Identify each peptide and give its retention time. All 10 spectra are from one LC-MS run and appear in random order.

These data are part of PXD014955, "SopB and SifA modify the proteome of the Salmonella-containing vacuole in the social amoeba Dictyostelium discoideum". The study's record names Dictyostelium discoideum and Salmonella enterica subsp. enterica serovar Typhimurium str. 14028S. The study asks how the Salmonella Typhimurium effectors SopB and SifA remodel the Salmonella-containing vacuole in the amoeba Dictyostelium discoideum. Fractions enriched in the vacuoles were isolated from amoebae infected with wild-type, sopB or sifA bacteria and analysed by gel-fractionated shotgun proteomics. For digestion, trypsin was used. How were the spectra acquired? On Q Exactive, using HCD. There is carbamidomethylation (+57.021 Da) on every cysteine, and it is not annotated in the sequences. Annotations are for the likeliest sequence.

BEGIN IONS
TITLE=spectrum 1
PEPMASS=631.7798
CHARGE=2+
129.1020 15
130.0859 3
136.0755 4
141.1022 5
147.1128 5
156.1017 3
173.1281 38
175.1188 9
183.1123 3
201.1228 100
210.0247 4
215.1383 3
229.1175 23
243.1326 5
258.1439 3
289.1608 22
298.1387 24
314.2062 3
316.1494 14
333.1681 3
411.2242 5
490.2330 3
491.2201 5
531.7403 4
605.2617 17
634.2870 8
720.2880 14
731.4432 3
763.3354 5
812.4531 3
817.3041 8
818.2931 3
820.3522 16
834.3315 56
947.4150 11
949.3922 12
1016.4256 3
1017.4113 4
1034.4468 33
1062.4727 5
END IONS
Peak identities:
175.12,y1
289.16,y2
491.22,y4
605.26,y5
720.29,y6
834.33,y7
947.42,y8
1034.45,y9
229.12,b2
316.15,b3
817.30,y7-NH3
1017.41,y9-NH3
298.14,b3-H2O
411.22,b4-H2O
201.12,a2
What it could be: {"DISINDNSDNR": "fairly confident, 90%"}
Probable second peptide in the scan: SLLEGEGSSGGGGR/2 at m/z 631.80, with b3 314.21, y6 490.23, y8 634.29, y9 763.34, y10 820.35, y11 949.39, y12 1062.47
Recorded at 8.8 min

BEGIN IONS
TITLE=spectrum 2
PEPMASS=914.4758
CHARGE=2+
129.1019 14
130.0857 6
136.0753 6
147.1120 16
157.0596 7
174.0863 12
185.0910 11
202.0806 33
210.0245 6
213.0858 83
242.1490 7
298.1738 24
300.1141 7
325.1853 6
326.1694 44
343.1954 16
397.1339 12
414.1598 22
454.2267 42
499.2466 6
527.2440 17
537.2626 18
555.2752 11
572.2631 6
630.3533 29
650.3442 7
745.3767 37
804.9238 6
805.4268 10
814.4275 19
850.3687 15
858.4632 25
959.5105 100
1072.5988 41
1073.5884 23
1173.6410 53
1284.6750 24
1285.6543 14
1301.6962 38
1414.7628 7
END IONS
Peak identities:
147.11,y1
630.35,y5
745.38,y6
858.46,y7
959.51,y8
1072.60,y9
1173.64,y10
1301.70,y11
202.08,b2
414.16,b4
527.24,b5
129.10,y1-H2O
130.09,y1-NH3
1284.68,y11-NH3
804.92,y14-H2O^2
805.43,y14-NH3^2
397.13,b4-NH3
174.09,a2
499.25,a5
185.09,internal SP
213.09,internal PD
242.15,internal IQ
325.19,internal IQT-H2O
326.17,internal PDI
343.20,internal IQT
454.23,internal PDIQ
555.28,internal PDIQT
What it could be: {"NSPDIQTITLDNQQIK": "confident, 99%"}
Recorded at 14.3 min

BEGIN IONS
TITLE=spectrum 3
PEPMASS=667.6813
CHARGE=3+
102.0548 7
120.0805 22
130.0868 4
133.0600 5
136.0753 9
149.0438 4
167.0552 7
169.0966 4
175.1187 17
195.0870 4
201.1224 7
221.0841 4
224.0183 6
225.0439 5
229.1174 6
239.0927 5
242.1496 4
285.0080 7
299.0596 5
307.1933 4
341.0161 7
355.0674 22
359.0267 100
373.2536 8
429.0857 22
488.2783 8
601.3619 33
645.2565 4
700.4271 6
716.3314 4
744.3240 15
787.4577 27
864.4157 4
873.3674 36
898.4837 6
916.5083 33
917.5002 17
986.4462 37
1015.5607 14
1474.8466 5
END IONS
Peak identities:
175.12,y1
373.25,y3
488.28,y4
601.36,y5
700.43,y6
787.46,y7
916.51,y8
1015.56,y9
195.09,b2
645.26,b6
744.32,b7
873.37,b8
986.45,b9
864.42,b16^2
898.48,y8-H2O
716.33,a7
201.12,internal VE-CO
229.12,internal VE
102.05,immonium E
136.08,immonium Y
What it could be: {"GHYTEGVELVESVLDVVR": "confident, 99%"}
Recorded at 22.3 min

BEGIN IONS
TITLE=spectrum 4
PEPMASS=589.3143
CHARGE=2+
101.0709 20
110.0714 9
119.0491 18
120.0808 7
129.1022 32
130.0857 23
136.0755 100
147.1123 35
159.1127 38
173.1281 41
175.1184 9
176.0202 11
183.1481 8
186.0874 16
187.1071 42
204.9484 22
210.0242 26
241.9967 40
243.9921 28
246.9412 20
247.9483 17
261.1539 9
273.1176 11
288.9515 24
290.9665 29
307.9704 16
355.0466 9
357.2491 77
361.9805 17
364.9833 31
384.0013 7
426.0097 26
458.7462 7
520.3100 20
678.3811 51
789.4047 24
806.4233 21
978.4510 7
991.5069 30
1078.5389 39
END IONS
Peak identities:
147.11,y1
357.25,y3
520.31,y4
678.38,y6
991.51,y9
1078.54,y10
187.11,b2
129.10,y1-H2O
130.09,y1-NH3
789.40,y7-NH3
458.75,y8-H2O^2
159.11,a2
186.09,internal GQ
273.12,internal SGQ
101.07,immonium Q
136.08,immonium Y
What it could be: {"VSGQQGTYPIK": "confident, 99%"}
Recorded at 8.0 min

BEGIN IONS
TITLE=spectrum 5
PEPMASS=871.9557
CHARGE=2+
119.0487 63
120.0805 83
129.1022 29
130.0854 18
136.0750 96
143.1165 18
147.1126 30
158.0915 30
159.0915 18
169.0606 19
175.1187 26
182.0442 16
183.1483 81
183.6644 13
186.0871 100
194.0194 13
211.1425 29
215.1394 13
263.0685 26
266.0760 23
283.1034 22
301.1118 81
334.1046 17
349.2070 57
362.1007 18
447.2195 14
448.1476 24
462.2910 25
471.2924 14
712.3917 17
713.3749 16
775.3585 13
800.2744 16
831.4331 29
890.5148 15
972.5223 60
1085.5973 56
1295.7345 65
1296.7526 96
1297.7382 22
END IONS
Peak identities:
147.11,y1
349.21,y3
462.29,y4
712.39,y6
186.09,b2
301.11,b3
448.15,b4
129.10,y1-H2O
130.09,y1-NH3
169.06,b2-NH3
283.10,b3-H2O
158.09,a2
183.15,internal PI-CO
211.14,internal PI
215.14,internal IT
263.07,internal DM[Oxidation]
334.10,internal ADM[Oxidation]
471.29,internal PIIF
120.08,immonium F
136.08,immonium Y
What it could be: {"NADM[Oxidation]PIIFLSYITTK": "confident, 99%"}
Recorded at 21.5 min

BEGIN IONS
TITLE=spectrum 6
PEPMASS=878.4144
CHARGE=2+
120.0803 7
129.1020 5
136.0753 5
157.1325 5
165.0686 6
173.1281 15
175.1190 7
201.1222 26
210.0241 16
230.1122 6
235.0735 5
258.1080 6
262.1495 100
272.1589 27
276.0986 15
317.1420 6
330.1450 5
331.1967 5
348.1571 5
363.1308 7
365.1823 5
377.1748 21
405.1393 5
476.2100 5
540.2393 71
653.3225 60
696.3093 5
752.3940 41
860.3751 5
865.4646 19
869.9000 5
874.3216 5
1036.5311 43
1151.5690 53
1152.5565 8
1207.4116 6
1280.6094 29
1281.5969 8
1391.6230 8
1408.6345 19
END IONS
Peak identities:
175.12,y1
262.15,y2
377.17,y3
540.24,y4
653.32,y5
752.39,y6
865.46,y7
1036.53,y9
1151.57,y10
1280.61,y11
201.12,b2
348.16,b3
476.21,b4
1391.62,y12-NH3
330.15,b3-H2O
874.32,b8-NH3
173.13,a2
869.90,prec-NH3^2
230.11,internal QE-CO
235.07,internal SM[Oxidation]
258.11,internal QE
276.10,internal M[Oxidation]Q
363.13,internal SM[Oxidation]Q
405.14,internal M[Oxidation]QE
136.08,immonium Y
What it could be: {"LSM[Oxidation]QEDGNLVIYDSR": "confident, 99%"}
Recorded at 12.9 min

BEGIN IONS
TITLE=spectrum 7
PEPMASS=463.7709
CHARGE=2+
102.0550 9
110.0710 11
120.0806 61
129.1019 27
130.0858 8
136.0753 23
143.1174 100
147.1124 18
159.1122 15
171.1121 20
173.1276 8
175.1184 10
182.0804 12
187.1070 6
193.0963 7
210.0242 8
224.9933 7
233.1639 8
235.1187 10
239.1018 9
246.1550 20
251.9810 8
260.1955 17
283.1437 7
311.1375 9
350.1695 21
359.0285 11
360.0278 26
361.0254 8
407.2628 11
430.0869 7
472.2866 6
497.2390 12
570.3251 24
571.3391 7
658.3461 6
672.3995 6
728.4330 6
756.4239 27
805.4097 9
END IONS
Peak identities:
147.11,y1
260.20,y2
407.26,y3
570.33,y4
756.42,y6
171.11,b2
129.10,y1-H2O
130.09,y1-NH3
143.12,a2
159.11,internal SV-CO
187.11,internal SV
283.14,internal YF-CO
311.14,internal YF
350.17,internal SVY
497.24,internal SVYF
120.08,immonium F
136.08,immonium Y
What it could be: {"GLSVYFIK": "confident, 98%"}
Recorded at 15.1 min

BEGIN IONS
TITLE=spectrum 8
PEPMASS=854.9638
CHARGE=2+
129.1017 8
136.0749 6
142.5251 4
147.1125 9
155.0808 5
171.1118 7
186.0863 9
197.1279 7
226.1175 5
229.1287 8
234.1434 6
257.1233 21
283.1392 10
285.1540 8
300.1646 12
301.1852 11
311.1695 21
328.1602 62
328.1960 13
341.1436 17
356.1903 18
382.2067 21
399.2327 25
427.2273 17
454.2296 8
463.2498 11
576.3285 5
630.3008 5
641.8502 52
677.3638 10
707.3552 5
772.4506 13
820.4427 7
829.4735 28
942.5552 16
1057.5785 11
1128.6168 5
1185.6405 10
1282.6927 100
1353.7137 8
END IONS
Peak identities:
147.11,y1
234.14,y2
463.25,y5
576.33,y6
772.45,y8
829.47,y9
942.56,y10
1057.58,y11
1128.62,y12
1185.64,y13
1282.69,y14
641.85,y14^2
677.36,y15^2
171.11,b2
285.15,b4
356.19,b5
427.23,b6
129.10,y1-H2O
328.20,a5
399.23,a6
155.08,internal PG
186.09,internal AGG
197.13,internal PV
226.12,internal APG
257.12,internal AGGA
341.14,internal PGAD
454.23,internal PGADL
What it could be: {"VAGGAAPGADLGPVISAASK": "confident, 99%"}
Recorded at 14.3 min

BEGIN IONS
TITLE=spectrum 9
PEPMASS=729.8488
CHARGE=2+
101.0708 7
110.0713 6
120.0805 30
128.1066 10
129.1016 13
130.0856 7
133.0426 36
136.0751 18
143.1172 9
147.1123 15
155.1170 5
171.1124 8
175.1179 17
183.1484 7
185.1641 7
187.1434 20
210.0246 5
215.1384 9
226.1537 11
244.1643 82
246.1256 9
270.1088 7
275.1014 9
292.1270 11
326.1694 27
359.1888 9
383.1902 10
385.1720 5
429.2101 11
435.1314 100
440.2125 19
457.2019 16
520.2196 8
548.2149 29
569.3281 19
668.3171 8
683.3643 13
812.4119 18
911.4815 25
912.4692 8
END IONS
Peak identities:
147.11,y1
244.16,y2
359.19,y3
569.33,y5
683.36,y6
812.41,y7
911.48,y8
275.10,b2
435.13,b3
548.21,b4
129.10,y1-H2O
130.09,y1-NH3
226.15,y2-H2O
520.22,a4
326.17,internal PID
440.21,internal VENP
101.07,immonium Q
133.04,immonium C(cam)
136.08,immonium Y
What it could be: {"[Gln->pyro-Glu]-QYCIVENPIDPK": "confident, 99%"}
Recorded at 17.8 min

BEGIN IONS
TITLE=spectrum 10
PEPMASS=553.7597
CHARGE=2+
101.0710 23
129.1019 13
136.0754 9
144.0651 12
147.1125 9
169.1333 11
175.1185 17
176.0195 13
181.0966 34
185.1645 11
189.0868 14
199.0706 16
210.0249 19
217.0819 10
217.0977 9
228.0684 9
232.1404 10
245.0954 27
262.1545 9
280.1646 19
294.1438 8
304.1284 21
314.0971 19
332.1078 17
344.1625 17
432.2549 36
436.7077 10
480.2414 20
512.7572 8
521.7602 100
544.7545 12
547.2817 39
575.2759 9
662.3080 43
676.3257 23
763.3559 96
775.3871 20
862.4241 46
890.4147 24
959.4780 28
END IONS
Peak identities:
175.12,y1
232.14,y2
432.25,y4
547.28,y5
676.33,y6
763.36,y7
862.42,y8
959.48,y9
480.24,y9^2
245.10,b2
344.16,b3
181.10,b2-CH4SO
280.16,b3-CH4SO
217.10,a2
521.76,prec-CH4SO^2
544.75,prec-H2O^2
189.09,internal SE-CO
199.07,internal SE-H2O
217.08,internal SE
314.10,internal SED-H2O
332.11,internal SED
What it could be: {"M[Oxidation]PVSEDSLGR": "confident, 99%"}
Recorded at 8.1 min